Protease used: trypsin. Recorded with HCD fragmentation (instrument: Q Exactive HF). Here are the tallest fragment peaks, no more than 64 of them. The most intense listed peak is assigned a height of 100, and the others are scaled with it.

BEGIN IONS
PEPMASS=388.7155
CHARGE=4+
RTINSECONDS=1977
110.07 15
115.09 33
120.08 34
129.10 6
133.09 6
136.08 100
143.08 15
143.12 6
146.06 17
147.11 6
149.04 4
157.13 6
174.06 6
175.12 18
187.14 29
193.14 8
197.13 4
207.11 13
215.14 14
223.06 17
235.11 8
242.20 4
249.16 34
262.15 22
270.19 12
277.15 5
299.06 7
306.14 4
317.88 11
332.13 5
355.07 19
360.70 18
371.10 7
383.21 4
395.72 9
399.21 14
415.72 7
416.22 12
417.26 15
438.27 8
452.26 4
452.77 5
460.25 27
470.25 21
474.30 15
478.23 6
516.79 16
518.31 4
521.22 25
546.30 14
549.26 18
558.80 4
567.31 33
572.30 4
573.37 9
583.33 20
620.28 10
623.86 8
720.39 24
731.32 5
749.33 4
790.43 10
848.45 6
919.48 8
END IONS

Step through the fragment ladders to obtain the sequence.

Since the precursor at m/z 388.7155 has charge 4+, its neutral mass is 1550.833 Da.

Take water plus a proton (19.018) as the start and read the y series from the C-terminus:
y1 175.12: +156.10 = R
y3 383.21: +208.09 = a gap (could be A + H, in either order)
y4 470.25: +87.04 = S
y5 583.33: +113.08 = L/I
y6 720.39: +137.06 = H
y7 848.45: +128.06 = Q
y8 919.48: +71.03 = A
How far from the last y ion to MH+? 632.36 = an unread stretch

Take a proton (1.007) as the start and read the b series from the N-terminus:
b2 143.08: +142.07 = perhaps A + A
b3 306.14: +163.06 = Y

Joining the ladders at b 306.14 and y 919.48: 327.23 = an unread stretch

Partial sequence: [gap 142.07]Y[gap 327.23]AQHLS[gap 208.09]R. Any L could be I.

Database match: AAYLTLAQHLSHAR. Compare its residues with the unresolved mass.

The gap of 142.07 is AA, calculated 142.074.
The gap of 327.23 is LTL, calculated 327.216.
The gap of 208.09 is HA, calculated 208.096.
Calculated mass 1550.832 Da; observed 1550.833 Da.

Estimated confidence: 99%
Annotated peaks: 175.12 [y1], 383.21 [y3], 470.25 [y4], 583.33 [y5], 720.39 [y6], 360.70 [y6++], 848.45 [y7], 919.48 [y8], 460.25 [y8++], 516.79 [y9++], 567.31 [y10++], 623.86 [y11++], 143.08 [b2], 306.14 [b3], 415.72 [y7-H2O++], 416.22 [y7-NH3++], 558.80 [y10-NH3++], 115.09 [a2], 187.14 [internal LT-CO], 197.13 [internal LT-H2O], 207.11 [internal AY-CO], 215.14 [internal LT], 235.11 [internal AY], 249.16 [internal YL-CO], 277.15 [internal YL], 110.07 [H immonium], 136.08 [Y immonium]